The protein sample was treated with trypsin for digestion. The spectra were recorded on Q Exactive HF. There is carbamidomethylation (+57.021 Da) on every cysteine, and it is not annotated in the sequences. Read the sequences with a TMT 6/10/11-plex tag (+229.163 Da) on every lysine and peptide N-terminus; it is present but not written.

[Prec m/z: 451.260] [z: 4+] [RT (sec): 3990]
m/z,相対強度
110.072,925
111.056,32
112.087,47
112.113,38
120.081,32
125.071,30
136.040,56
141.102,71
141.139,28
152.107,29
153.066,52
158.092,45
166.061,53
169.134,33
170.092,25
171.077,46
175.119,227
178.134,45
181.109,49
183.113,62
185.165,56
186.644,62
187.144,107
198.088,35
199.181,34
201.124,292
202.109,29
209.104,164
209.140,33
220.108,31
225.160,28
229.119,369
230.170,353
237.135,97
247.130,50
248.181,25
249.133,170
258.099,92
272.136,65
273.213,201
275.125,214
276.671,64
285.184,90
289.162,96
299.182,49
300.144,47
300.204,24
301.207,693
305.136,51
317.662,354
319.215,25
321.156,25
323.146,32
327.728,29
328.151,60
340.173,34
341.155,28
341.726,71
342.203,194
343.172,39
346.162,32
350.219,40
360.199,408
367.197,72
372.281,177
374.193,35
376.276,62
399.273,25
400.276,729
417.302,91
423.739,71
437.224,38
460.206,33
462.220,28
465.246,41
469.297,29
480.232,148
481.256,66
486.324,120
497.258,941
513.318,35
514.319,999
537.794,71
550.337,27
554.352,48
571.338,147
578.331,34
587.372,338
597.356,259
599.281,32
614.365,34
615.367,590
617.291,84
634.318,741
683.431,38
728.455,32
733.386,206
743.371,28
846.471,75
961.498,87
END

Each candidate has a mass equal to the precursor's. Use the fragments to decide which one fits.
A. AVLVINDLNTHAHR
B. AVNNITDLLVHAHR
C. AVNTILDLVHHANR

Option C.

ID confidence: 0.90
Explained peaks: 110.072 H immonium, 112.087 R-NH3 immonium, 158.092 y1-NH3, 175.119 y1, 181.109 internal HA-CO, 201.124 internal LD-CO, 209.104 internal HA, 209.140 internal VH-CO, 229.119 internal LD, 230.170 tag ion, 237.135 internal VH, 247.130 internal HH-CO, 249.133 y4++, 272.136 y2-NH3, 273.213 a1, 275.125 internal HH, 289.162 y2, 301.207 b1, 317.662 y5++, 323.146 internal HAN, 342.203 internal ILD, 343.172 y3-NH3, 346.162 internal HHA, 350.219 internal LVH, 360.199 y3, 367.197 y6++, 372.281 a2, 374.193 internal VHH, 400.276 b2, 423.739 y7++, 460.206 internal HHAN, 465.246 internal DLVH, 480.232 y4-NH3, 481.256 y8++, 486.324 a3, 497.258 y4, 514.319 b3, 537.794 y9++, 587.372 a4, 597.356 b4-H2O, 615.367 b4, 617.291 y5-NH3, 634.318 y5, 728.455 b5, 733.386 y6, 846.471 y7, 961.498 y8